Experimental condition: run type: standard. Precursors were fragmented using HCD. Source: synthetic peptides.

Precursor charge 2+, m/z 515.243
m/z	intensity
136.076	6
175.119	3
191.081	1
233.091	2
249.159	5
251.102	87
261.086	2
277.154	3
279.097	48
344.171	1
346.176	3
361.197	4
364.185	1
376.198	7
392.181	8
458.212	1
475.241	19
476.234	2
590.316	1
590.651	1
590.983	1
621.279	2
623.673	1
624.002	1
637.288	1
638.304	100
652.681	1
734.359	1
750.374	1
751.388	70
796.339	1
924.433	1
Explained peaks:
638.304 y4
251.102 a2
751.388 y5
279.097 b2
475.241 y3
392.181 b3
376.198 y5²⁺
136.076 imm(Y)
249.159 YI-CO internal
361.197 y2
175.119 y1
277.154 YI internal
621.279 y4-NH3
261.086 b2-H2O
734.359 y5-NH3
344.171 y2-NH3
458.212 y3-NH3
364.185 a3
Call: DYIYNWR
Confidence: 0.99
Alternatives: n/a
Modified residues: none
Neutral mass: 1028.471 Da
Order taken from the database: D1-Y2